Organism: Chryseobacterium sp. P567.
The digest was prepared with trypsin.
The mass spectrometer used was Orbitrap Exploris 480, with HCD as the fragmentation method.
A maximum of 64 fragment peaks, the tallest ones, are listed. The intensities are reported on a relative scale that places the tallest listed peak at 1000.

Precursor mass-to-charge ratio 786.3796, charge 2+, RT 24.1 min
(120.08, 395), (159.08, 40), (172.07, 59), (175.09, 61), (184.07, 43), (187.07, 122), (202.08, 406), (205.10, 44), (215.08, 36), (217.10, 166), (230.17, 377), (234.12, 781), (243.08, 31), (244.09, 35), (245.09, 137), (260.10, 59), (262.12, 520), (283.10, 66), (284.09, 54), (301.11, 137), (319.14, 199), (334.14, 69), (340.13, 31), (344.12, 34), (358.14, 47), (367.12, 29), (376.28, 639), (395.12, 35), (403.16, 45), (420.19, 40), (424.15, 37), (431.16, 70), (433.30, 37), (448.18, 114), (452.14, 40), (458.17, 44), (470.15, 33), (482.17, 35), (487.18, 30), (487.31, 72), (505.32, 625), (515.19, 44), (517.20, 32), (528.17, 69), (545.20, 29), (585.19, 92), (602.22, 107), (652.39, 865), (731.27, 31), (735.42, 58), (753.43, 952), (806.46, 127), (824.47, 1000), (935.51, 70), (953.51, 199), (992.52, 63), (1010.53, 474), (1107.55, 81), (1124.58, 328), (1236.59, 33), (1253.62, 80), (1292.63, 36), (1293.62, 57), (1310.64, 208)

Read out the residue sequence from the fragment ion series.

The neutral mass calculated from the precursor m/z 786.3796 and charge 2+ is 1570.745 Da.

y ladder, starting at 19.018 for water plus a proton, read from the C-terminus:
y1 376.28: +357.26 = K(+229.16)
y2 505.32: +129.04 = E
y3 652.39: +147.07 = F
y4 753.43: +101.04 = T
y5 824.47: +71.04 = A
y6 953.51: +129.04 = E
y7 1010.53: +57.02 = G
y8 1124.58: +114.05 = N
y9 1253.62: +129.04 = E
y10 1310.64: +57.02 = G
Going from the last y ion to the whole peptide (MH+): 261.11 = perhaps F + N (order unknown)

b series, read from the N-terminus, beginning at a proton (1.007):
b2 262.12: +261.11 = perhaps F + N (order unknown)
b3 319.14: +57.02 = G
b4 448.18: +129.04 = E

These singly charged ions give only part of the sequence: [261.11]GENGEATFEK[+229.1629].

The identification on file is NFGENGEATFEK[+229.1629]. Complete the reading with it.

NF weighs 261.111, for the gap of 261.11.
The whole peptide comes to 1570.747 Da, against 1570.745 measured.

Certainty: near certain, 99%
Identified fragments:
mz,ion
120.08,imm(F)
159.08,int(GE-CO)
172.07,int(NG)
187.07,int(GE)
205.10,int(FG)
230.17,whole tag
234.12,a2
244.09,int(EN)
245.09,b2-NH3
262.12,b2
283.10,int(GEN-H2O)
301.11,int(GEN)
319.14,b3
334.14,int(FGE)
358.14,int(GENG)
376.28,y1
420.19,a4
431.16,b4-NH3
448.18,b4
487.31,y2-H2O
505.32,y2
545.20,b5-NH3
602.22,b6-NH3
652.39,y3
731.27,b7-NH3
735.42,y4-H2O
753.43,y4
806.46,y5-H2O
824.47,y5
935.51,y6-H2O
953.51,y6
992.52,y7-H2O
1010.53,y7
1107.55,y8-NH3
1124.58,y8
1236.59,y9-NH3
1253.62,y9
1292.63,y10-H2O
1293.62,y10-NH3
1310.64,y10